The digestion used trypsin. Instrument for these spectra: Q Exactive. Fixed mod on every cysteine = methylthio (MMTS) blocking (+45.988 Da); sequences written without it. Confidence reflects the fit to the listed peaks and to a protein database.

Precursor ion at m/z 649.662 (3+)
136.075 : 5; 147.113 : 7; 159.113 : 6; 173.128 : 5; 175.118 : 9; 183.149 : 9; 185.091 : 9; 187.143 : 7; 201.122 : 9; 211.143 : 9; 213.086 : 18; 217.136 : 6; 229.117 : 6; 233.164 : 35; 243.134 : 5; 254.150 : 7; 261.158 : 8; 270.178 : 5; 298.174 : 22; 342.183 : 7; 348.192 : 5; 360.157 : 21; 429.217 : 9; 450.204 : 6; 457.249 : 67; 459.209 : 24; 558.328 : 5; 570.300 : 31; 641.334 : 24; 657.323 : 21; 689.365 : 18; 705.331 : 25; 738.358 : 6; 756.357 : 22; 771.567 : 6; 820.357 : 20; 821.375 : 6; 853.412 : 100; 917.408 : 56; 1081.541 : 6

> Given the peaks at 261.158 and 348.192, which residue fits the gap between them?
The gap amounts to 87.034; the matching residue is serine (S) at residue mass 87.032.

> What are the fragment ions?
173.128 → int. IS-CO
175.118 → y1
183.149 → int. PI-CO
185.091 → int. SP
201.122 → int. IS
211.143 → int. PI
213.086 → int. PD
229.117 → int. LD
233.164 → a2
261.158 → b2
298.174 → int. ISP
342.183 → int. PIM
348.192 → b3
360.157 → int. MLD
429.217 → int. SPIM
450.204 → y8-H2O²⁺
457.249 → y4
459.209 → y8²⁺
558.328 → b5
641.334 → y6-CH4SO
689.365 → b6
705.331 → y6
756.357 → y7-CH4SO
820.357 → y7
853.412 → y8-CH4SO
917.408 → y8

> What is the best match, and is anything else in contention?
FISPIMLDIPDTM(+15.99)PNAR (0.99)

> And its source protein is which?
Vacuolar protein sorting-associated protein 9 (VPS9, P54787), residues 185 to 201.

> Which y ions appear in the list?
y1, y4, y6, y7 and y8.

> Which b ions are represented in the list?
b2, b3, b5 and b6.

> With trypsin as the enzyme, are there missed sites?
None were missed.